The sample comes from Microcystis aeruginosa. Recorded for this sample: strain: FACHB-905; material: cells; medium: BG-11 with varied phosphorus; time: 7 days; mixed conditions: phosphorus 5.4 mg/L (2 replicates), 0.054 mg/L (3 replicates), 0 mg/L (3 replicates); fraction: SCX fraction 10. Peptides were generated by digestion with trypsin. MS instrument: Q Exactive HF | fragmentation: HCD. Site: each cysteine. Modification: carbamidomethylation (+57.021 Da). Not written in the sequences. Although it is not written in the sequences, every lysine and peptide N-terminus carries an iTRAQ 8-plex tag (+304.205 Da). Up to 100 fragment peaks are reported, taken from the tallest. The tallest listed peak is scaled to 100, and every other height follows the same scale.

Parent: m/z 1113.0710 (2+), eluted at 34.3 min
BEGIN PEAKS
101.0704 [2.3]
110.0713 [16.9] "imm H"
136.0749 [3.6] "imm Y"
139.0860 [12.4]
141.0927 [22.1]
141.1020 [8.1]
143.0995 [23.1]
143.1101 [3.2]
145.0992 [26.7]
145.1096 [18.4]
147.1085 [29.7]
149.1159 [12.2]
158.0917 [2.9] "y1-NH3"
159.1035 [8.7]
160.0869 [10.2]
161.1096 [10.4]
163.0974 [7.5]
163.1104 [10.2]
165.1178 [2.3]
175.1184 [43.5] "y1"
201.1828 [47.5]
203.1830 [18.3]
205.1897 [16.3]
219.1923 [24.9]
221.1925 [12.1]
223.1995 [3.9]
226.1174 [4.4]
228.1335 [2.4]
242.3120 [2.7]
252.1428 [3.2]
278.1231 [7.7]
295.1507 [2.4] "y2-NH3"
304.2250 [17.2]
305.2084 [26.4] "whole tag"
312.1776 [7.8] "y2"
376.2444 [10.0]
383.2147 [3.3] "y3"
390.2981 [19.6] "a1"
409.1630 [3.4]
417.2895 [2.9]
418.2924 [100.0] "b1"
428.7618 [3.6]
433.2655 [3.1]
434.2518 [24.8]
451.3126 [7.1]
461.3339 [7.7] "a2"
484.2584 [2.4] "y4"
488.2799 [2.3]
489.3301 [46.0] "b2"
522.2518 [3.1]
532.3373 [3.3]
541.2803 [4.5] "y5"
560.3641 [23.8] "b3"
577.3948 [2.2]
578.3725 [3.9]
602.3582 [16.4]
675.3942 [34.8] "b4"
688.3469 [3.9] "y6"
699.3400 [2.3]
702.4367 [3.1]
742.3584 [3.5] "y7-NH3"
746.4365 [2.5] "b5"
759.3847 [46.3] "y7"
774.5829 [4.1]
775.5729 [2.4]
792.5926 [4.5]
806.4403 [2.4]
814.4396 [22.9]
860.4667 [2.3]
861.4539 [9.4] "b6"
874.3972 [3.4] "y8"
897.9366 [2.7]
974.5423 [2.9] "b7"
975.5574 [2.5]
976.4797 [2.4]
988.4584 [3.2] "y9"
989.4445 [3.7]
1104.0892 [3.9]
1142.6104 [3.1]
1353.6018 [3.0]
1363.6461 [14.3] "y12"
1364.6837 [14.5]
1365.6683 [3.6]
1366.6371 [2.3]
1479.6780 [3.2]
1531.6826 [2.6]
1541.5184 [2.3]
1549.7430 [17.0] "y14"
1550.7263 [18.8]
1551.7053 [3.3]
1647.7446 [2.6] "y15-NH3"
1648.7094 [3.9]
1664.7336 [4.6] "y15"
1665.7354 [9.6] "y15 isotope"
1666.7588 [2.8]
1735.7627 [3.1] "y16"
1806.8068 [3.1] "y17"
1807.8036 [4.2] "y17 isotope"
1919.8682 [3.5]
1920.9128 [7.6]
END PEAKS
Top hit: LAAN(deam)ADLYVNDAFGTAHR with an M+1 precursor
Reliability: favoured
Other contenders: LAAN(deam)ADLYVN(deam)DAFGTAHR (outside chance)
Protein: Phosphoglycerate kinase (pgk, B0JT86)
Location: 139-156